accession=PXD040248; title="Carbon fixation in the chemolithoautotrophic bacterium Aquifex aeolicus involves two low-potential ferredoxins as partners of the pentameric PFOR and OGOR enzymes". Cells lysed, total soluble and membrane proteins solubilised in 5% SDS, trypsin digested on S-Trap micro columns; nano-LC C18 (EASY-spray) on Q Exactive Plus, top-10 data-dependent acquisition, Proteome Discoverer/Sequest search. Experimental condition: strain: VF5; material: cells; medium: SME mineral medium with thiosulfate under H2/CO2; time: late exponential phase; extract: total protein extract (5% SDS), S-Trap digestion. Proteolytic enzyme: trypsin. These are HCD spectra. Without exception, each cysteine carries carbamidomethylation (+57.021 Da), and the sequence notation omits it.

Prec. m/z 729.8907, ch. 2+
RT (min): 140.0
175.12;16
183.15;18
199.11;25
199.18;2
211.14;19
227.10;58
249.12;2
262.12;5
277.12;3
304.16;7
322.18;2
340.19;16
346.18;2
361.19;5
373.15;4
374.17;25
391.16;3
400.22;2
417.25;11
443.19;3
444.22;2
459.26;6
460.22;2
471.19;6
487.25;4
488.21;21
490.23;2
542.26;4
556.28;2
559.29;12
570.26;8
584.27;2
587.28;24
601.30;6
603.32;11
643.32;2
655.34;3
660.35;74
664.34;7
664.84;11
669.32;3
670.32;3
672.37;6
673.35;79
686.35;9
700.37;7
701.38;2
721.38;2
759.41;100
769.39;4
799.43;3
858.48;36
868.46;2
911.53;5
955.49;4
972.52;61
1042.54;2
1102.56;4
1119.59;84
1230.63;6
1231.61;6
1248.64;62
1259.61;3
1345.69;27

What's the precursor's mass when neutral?
That works out to 1457.767 Da: (m/z − 1.00728) × 2.

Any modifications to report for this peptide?
None to report.

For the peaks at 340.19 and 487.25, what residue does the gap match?
Gap: 147.06 | Match: phenylalanine (F) | Residue mass: 147.07

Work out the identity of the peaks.
175.12 → y1
183.15 → a2
199.11 → int. PE-CO
211.14 → b2
227.10 → int. PE
249.12 → int. EF-CO
262.12 → int. FN
277.12 → int. EF
304.16 → y2
322.18 → b3-H2O
340.19 → b3
361.19 → int. FNV
374.17 → int. PEF
400.22 → y3-NH3
417.25 → y3
459.26 → a4
487.25 → b4
488.21 → int. PEFN
490.23 → int. EFNV
584.27 → b5-NH3
587.28 → int. PEFNV
601.30 → b5
603.32 → y4
643.32 → y5-NH3
660.35 → y5
664.34 → y11-H2O++
664.84 → y11-NH3++
672.37 → a6
673.35 → y11++
686.35 → int. PEFNVV
700.37 → b6
721.38 → parent-NH3++
759.41 → y6
799.43 → b7
858.48 → y7
955.49 → y8-NH3
972.52 → y8
1042.54 → b9
1102.56 → y9-NH3
1119.59 → y9
1230.63 → y10-H2O
1231.61 → y10-NH3
1248.64 → y10
1345.69 → y11

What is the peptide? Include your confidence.
1. IPEFNVVGWLER (secure, 99%)

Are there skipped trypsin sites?
No.

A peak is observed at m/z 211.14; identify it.
You are looking at b2 at m/z 211.14, which corresponds to the first 2 residues (IP), charge 1+.

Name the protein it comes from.
Ferredoxin oxidoreductase alpha subunit (forA1, O67254), residues 346 to 357.